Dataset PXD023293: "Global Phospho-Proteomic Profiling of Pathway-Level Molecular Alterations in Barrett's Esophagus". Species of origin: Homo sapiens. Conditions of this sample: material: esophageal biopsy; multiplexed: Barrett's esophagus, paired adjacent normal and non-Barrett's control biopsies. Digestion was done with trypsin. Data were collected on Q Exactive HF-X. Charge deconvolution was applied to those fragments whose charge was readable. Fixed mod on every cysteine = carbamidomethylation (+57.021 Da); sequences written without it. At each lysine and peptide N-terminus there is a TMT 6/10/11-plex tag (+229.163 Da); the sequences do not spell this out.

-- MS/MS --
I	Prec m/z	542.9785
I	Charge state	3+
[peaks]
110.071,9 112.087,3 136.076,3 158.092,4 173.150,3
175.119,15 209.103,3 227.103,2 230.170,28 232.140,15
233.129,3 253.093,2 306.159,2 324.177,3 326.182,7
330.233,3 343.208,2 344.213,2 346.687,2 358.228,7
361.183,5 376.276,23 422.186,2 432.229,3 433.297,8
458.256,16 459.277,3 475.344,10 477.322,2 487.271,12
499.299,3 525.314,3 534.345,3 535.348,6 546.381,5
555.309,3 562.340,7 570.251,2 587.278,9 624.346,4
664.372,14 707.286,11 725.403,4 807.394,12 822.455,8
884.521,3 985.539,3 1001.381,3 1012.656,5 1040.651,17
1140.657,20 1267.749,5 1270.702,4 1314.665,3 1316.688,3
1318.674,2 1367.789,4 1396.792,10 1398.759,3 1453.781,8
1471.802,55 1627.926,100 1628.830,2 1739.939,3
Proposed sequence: QEPVKPEEGR
Assignment confidence: confident
Molecular formula: C65[13C]8H121N17[15N]2O22
Theoretical neutral mass: 1625.9143 Da
Explained intensity: 27%
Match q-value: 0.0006
Species: Homo sapiens
Measured neutral mass: 1625.914 Da
Residues the ladder does not order: P3-K5, P6-E7
Marked peaks:
m/z 230.170: cleaved tag
m/z 1140.657: y8
m/z 1040.651: b5
m/z 232.140: y2
m/z 175.119: y1
m/z 487.271: b2
m/z 587.278: y5
m/z 358.228: b1
m/z 1012.656: a5
m/z 361.183: y3
m/z 158.092: y1-NH3
m/z 112.087: imm(R-NH3)
m/z 330.233: a1
m/z 459.277: a2
m/z 570.251: y5-NH3